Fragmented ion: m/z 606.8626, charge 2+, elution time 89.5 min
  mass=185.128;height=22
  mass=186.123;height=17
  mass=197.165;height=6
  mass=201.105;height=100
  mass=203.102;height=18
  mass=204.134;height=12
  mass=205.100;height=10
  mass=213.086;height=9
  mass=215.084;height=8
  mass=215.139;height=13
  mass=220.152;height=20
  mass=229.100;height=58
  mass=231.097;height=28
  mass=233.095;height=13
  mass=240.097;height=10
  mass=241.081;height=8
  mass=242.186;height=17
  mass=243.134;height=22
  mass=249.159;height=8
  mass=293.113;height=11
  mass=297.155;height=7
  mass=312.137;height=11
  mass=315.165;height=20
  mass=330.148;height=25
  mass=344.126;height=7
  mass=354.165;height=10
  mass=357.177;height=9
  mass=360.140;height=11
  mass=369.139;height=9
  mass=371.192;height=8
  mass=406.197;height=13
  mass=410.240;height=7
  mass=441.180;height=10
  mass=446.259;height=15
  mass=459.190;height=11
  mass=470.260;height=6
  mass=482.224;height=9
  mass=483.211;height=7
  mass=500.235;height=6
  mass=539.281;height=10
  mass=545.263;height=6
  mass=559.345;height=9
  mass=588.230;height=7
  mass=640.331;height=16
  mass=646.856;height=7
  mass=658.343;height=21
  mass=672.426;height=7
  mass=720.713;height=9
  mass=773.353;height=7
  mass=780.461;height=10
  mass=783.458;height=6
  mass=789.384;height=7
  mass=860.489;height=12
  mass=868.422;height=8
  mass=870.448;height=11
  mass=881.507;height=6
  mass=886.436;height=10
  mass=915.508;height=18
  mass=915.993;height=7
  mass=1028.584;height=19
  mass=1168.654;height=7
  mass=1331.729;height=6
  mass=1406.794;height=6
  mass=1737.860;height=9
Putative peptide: IALDQLILEGK, very likely
Modified residues: none; Calculated monoisotopic mass: 1211.7125 Da; Explained intensity: 17%; Backbone bonds with an ion: 6 of 10; Protein: YkyB-like family protein (BG04_3611, A0A0B6AXN9); Protein positions: 43-53; Precursor neutral mass: 1211.711 Da; Order not shown by the fragments: I1-A2, D4-Q5, L8-E9, G10-K11
Annotated peaks:
  mass=185.128;height=22 b2
  mass=186.123;height=17 y2-H2O
  mass=197.165;height=6 unassigned
  mass=201.105;height=100 unassigned
  mass=203.102;height=18 unassigned
  mass=204.134;height=12 y2
  mass=205.100;height=10 unassigned
  mass=213.086;height=9 unassigned
  mass=215.084;height=8 unassigned
  mass=215.139;height=13 unassigned
  mass=220.152;height=20 unassigned
  mass=229.100;height=58 unassigned
  mass=231.097;height=28 unassigned
  mass=233.095;height=13 unassigned
  mass=240.097;height=10 unassigned
  mass=241.081;height=8 unassigned
  mass=242.186;height=17 unassigned
  mass=243.134;height=22 unassigned
  mass=249.159;height=8 unassigned
  mass=293.113;height=11 unassigned
  mass=297.155;height=7 unassigned
  mass=312.137;height=11 unassigned
  mass=315.165;height=20 y3-H2O
  mass=330.148;height=25 unassigned
  mass=344.126;height=7 unassigned
  mass=354.165;height=10 unassigned
  mass=357.177;height=9 unassigned
  mass=360.140;height=11 unassigned
  mass=369.139;height=9 unassigned
  mass=371.192;height=8 unassigned
  mass=406.197;height=13 unassigned
  mass=410.240;height=7 unassigned
  mass=441.180;height=10 unassigned
  mass=446.259;height=15 y4
  mass=459.190;height=11 unassigned
  mass=470.260;height=6 unassigned
  mass=482.224;height=9 unassigned
  mass=483.211;height=7 unassigned
  mass=500.235;height=6 unassigned
  mass=539.281;height=10 unassigned
  mass=545.263;height=6 unassigned
  mass=559.345;height=9 y5
  mass=588.230;height=7 unassigned
  mass=640.331;height=16 unassigned
  mass=646.856;height=7 unassigned
  mass=658.343;height=21 unassigned
  mass=672.426;height=7 y6
  mass=720.713;height=9 unassigned
  mass=773.353;height=7 unassigned
  mass=780.461;height=10 unassigned
  mass=783.458;height=6 y7-NH3
  mass=789.384;height=7 unassigned
  mass=860.489;height=12 unassigned
  mass=868.422;height=8 unassigned
  mass=870.448;height=11 unassigned
  mass=881.507;height=6 unassigned
  mass=886.436;height=10 unassigned
  mass=915.508;height=18 y8
  mass=915.993;height=7 unassigned
  mass=1028.584;height=19 y9
  mass=1168.654;height=7 unassigned
  mass=1331.729;height=6 unassigned
  mass=1406.794;height=6 unassigned
  mass=1737.860;height=9 unassigned

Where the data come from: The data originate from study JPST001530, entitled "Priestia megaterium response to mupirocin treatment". Taxonomy: Priestia megaterium NBRC 15308 = ATCC 14581. Sample conditions: strain: NBRC 15308 (ATCC 14581). Enzymatic digestion was performed using trypsin. The instrument used was Q Exactive.